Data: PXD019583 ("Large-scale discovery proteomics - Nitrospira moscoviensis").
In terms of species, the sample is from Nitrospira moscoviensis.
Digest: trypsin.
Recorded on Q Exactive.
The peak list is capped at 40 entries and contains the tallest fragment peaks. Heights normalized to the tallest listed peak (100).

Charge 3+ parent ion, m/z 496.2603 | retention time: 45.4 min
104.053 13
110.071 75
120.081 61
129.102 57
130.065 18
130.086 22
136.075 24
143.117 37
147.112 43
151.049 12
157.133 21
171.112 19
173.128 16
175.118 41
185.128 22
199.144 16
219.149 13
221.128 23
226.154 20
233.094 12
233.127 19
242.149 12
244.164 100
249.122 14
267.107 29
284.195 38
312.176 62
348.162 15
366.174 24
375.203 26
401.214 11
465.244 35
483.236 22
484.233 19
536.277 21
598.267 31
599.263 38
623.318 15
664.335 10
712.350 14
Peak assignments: 104.053 (Imm-M), 110.071 (Imm-H), 120.081 (Imm-F), 129.102 (y_1-H2O), 130.086 (y_1-NH3), 143.117 (int VA-CO), 147.112 (y_1), 171.112 (int VA), 199.144 (int VV), 221.128 (int TF-CO), 226.154 (y_2-H2O), 233.127 (b_4 2+), 244.164 (y_2), 249.122 (int TF), 267.107 (b_2), 348.162 (b_3-H2O), 366.174 (b_3), 375.203 (y_3), 465.244 (b_4), 536.277 (b_5), 623.318 (y_5), 664.335 (b_6)
Proposed sequence: HEVVAQTVTFMPK
Match probability: 99%
Other candidates: none in contention
Error: -4.0 ppm | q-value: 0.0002